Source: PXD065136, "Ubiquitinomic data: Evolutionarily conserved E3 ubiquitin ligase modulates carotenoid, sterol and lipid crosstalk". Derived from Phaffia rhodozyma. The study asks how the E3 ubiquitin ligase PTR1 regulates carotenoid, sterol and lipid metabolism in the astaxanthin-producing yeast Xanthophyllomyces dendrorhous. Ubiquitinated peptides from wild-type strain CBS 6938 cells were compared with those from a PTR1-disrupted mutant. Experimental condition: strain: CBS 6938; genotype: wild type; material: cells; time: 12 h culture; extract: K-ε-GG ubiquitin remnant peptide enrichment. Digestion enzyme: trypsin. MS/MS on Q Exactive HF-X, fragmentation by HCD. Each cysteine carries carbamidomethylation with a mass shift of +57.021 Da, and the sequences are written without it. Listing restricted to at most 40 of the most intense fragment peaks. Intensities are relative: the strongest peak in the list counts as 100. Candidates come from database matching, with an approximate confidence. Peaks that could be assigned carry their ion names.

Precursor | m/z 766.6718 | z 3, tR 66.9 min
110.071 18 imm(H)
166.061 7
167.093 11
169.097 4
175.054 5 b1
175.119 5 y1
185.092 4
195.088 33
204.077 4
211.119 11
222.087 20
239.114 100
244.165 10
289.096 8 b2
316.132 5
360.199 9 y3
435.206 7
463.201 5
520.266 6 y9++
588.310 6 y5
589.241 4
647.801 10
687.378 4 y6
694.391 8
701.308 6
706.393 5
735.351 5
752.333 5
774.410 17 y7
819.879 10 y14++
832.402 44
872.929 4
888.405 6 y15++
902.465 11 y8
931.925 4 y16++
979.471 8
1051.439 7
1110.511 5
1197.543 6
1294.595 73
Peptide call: (+43.01)-MNFSHGSYEYHQSVIDNAR - 90%
PTMs: carbamylation on the N-terminus | Formula: C98H140N30O33S | Precursor error: +0.7 ppm | Intensity explained: 21% | Backbone bonds with an ion: 12 of 18 | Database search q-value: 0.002 | Source protein: Pyruvate kinase (A0A0F7SM74) | Taxon: Phaffia rhodozyma